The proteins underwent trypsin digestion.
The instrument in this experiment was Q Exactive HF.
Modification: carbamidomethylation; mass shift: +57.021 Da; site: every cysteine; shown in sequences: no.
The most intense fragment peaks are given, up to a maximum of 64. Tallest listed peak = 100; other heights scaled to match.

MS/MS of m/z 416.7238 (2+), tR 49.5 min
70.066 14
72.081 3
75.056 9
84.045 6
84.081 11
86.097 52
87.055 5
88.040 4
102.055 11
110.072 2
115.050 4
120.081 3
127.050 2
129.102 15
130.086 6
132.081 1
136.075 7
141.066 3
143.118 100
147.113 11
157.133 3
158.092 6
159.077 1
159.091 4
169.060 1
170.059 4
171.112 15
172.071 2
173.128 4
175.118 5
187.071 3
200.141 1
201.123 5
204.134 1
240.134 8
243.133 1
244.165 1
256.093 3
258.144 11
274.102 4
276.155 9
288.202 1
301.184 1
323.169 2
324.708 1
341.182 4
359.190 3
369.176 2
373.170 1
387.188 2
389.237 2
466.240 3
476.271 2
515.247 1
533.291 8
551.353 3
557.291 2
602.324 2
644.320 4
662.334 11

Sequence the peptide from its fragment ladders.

Converting the precursor at m/z 416.7238 (2+) to neutral mass gives 831.433 Da.

y ions read from the C-terminal end; the starting point is water plus a proton (19.018):
y1 147.113: +128.095 = K
y2 276.155: +129.042 = E
y3 389.237: +113.082 = L/I
y4 476.271: +87.034 = S
y5 533.291: +57.020 = G
y6 662.334: +129.043 = E
The last y ion falls 170.11 short of MH+, which corresponds to a gap (could be A + V, or G + L/I, in either order)

Stepping through the b ions from the N-terminus, beginning from a proton (1.007):
b2 171.112: +170.105 = a gap (could be A + V, or G + L/I, in either order)
b 557.291: +386.179 = a stretch of undetermined residues
Mass difference, last b ion to MH+ minus H2O: 257.14 = a gap (could be E + K, or R + T, in either order)

Reading, N- to C-terminus: [170.105 Da]EGSLEK (unresolved stretches are given as masses). L stands for leucine or isoleucine, which have the same mass.

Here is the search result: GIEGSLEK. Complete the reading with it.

Gap 170.105 -> GI (170.106)
Its calculated mass is 831.434 Da, and the precursor gives 831.433.

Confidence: secure, 99%
Assignments: 84.045 [imm E-18]; 84.081 [imm K-17]; 86.097 [imm L/I]; 102.055 [imm E]; 129.102 [y1-18]; 130.086 [y1-17]; 143.118 [a2]; 147.113 [y1]; 159.077 [int. EG-28]; 169.060 [int. EG-18]; 171.112 [b2]; 173.128 [int. SL-28]; 187.071 [int. EG]; 201.123 [int. SL]; 243.133 [int. IE]; 256.093 [int. EGS-18]; 258.144 [y2-18]; 274.102 [int. EGS]; 276.155 [y2]; 387.188 [int. IEGS]; 389.237 [y3]; 476.271 [y4]; 533.291 [y5]; 557.291 [b6]; 644.320 [y6-18]; 662.334 [y6]